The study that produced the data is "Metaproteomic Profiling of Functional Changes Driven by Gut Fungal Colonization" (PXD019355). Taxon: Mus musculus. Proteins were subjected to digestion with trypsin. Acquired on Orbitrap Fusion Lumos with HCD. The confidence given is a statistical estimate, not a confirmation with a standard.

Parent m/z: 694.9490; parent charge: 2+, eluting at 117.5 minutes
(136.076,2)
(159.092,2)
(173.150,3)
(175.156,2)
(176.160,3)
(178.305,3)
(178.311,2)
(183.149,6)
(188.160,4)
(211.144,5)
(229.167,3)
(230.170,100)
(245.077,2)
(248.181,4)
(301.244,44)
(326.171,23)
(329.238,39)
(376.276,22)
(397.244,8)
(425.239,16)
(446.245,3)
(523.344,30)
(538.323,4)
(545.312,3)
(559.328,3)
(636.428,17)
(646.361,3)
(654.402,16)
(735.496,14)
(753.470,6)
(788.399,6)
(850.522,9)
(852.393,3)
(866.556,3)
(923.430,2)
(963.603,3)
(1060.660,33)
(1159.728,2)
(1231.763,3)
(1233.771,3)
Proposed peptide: [TMT6plex]-VPLDVIFK[TMT6plex], probability 99%
Mods: a TMT 6/10/11-plex tag on the N-terminus and a TMT 6/10/11-plex tag on K8; Formula: C62[13C]8H115N11[15N]2O15; Calculated mass: 1387.8845 Da; Intensity explained: 85%; Bond coverage: 7 of 7; Source protein: Lysosome-associated membrane glycoprotein 2 (Lamp2, P17047); Species: Mus musculus
What each peak is: 183.149 int PL-CO, 211.144 int PL, 230.170 cleaved tag, 301.244 a_1, 326.171 int PLD, 329.238 b_1, 376.276 y_1, 425.239 int PLDV, 523.344 y_2, 538.323 int PLDVI, 636.428 y_3, 654.402 b_4, 735.496 y_4, 753.470 b_5, 850.522 y_5, 866.556 b_6, 963.603 y_6, 1060.660 y_7